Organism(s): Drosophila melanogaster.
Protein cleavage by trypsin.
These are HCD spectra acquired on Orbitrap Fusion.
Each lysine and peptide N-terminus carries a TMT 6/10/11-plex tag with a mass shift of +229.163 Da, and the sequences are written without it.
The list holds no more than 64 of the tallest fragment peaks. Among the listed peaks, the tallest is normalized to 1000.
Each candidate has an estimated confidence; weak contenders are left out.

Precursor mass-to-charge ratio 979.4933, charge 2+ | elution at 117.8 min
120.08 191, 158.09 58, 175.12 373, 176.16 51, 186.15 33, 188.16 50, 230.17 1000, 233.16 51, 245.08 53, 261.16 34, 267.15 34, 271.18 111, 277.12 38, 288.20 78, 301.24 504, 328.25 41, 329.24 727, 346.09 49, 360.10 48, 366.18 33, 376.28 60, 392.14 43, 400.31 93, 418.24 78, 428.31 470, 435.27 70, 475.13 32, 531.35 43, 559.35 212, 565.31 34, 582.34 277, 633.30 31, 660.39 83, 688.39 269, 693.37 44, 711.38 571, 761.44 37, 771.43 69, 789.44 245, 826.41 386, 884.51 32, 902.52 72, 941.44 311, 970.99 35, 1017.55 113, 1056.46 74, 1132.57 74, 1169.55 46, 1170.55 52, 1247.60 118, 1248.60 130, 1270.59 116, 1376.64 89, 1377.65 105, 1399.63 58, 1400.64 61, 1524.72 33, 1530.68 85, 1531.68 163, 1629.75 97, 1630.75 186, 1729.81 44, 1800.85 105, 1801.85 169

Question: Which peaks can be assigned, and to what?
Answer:
whole tag 230.17
b1+ 329.24
y5+ 711.38
a1+ 301.24
b2+ 428.31
y6+ 826.41
y1+ 175.12
y7+ 941.44
y4+ 582.34
b4+ 688.39
b5+ 789.44
b3+ 559.35
immonium F 120.08
y13+ isotope 1630.75
b9+ isotope 1248.60
b9+ 1247.60
y10+ 1270.59
b7+ 1017.55
y2-NH3+ 271.18
b10+ isotope 1377.65
y13+ 1629.75
a2+ 400.31
b10+ 1376.64
y12+ 1530.68
a4+ 660.39
y2+ 288.20
y3-NH3+ 418.24
b8+ 1132.57
y8+ 1056.46
b6+ 902.52
y3+ 435.27
b5-H2O+ 771.43
y11+ isotope 1400.64
y11+ 1399.63
y1-NH3+ 158.09
DE internal 245.08
y9+ isotope 1170.55
FL-CO internal 233.16
DDD internal 346.09
DDE internal 360.10
y9+ 1169.55
y5-H2O+ 693.37
a3+ 531.35
DEF internal 392.14
EF internal 277.12
a5+ 761.44
y4-NH3+ 565.31
FL internal 261.16
b6-H2O+ 884.51
DDDE internal 475.13

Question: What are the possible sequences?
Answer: VVMETIDDDEFFLR
Assignment confidence: 99%
Alternative assignments: none